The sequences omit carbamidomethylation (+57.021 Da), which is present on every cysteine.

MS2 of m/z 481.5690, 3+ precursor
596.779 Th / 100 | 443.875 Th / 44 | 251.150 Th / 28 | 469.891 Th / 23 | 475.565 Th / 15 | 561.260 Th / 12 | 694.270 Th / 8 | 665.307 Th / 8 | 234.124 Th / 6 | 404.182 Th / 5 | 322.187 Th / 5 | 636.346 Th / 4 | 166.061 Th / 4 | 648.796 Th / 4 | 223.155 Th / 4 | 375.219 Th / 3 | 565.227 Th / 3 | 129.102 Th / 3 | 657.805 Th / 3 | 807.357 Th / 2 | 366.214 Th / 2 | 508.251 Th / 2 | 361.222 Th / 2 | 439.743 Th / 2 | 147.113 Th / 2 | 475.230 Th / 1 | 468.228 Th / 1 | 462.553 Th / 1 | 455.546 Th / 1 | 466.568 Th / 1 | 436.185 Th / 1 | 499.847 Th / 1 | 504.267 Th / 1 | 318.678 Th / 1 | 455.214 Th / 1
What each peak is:
| m/z | ion |
|---|---|
| 147.113 | y1 |
| 436.185 | y3 |
| 565.227 | y4 |
| 694.270 | y5 |
| 807.357 | y6 |
| 404.182 | y6++ |
| 468.228 | y7++ |
| 561.260 | y9++ |
| 596.779 | y10++ |
| 665.307 | y11++ |
| 443.875 | y11+++ |
| 251.150 | b2 |
| 322.187 | b3 |
| 508.251 | b5 |
| 636.346 | b6 |
| 318.678 | b6++ |
| 375.219 | b7++ |
| 439.743 | b8++ |
| 648.796 | b11++ |
| 129.102 | y1-H2O |
| 366.214 | b7-H2O++ |
| 223.155 | a2 |
| 475.565 | precursor-H2O+++ |
Candidate peptides:
1. LHAGEKIEECEK, 99%
PTMs: only the fixed ones; Molecular formula: C60H99N17O22S; Mass error: -1.4 ppm; Backbone bonds with an ion: 9 of 11; Observed mass: 1441.685 Da; Residues whose order the peaks leave open: G4-E5, C10-E11

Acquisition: Sample conditions: run type: standard. Fragmentation type: HCD. Sample: chemically synthesised peptides.